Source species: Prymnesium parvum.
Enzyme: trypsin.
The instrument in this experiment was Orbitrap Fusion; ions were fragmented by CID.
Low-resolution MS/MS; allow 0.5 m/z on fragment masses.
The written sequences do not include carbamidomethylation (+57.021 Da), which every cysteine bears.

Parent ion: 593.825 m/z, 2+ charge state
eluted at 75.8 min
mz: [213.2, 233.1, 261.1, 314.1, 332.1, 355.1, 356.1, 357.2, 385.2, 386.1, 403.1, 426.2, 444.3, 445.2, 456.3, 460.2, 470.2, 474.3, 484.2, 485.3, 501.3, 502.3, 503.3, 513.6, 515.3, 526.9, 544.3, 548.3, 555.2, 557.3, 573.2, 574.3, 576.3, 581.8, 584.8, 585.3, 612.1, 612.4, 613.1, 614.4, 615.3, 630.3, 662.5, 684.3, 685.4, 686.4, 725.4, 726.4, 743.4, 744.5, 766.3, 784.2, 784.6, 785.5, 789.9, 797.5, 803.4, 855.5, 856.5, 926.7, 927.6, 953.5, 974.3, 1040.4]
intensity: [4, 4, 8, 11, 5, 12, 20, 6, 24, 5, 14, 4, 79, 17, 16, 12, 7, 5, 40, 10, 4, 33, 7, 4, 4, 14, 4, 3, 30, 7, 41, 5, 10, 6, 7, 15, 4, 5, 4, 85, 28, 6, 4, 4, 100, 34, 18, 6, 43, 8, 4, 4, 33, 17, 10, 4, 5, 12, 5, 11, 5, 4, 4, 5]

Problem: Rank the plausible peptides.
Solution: EMAAVAGLPLSK (high, 99%)

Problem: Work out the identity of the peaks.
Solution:
a2: 233.1
b2: 261.1
b3-H2O: 314.1
b3: 332.1
b4-H2O: 385.2
b4: 403.1
y4-H2O: 426.2
y4: 444.3
y4+i: 445.2
a5: 474.3
b5-H2O: 484.2
b5-H2O+i: 485.3
b5: 502.3
b5+i: 503.3
b6-H2O: 555.2
y5: 557.3
b6: 573.2
b6+i: 574.3
parent-H2O(2+): 584.8
b7-H2O: 612.4
y6: 614.4
y6+i: 615.3
b7: 630.3
y7: 685.4
y7+i: 686.4
b8-H2O: 725.4
b8-H2O+i: 726.4
b8: 743.4
b8+i: 744.5
y8: 784.6
y8+i: 785.5
y9: 855.5
y9+i: 856.5
y10: 926.7
y10+i: 927.6
b10: 953.5

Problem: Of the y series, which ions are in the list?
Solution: y4, y5, y6, y7, y8, y9 and y10.

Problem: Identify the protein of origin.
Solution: Phospholipid/glycerol acyltransferase domain-containing protein (AB1Y20_004176, A0AB34J6V4), residues 321 to 332.

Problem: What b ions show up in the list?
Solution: b2, b3, b4, b5, b6, b7, b8 and b10.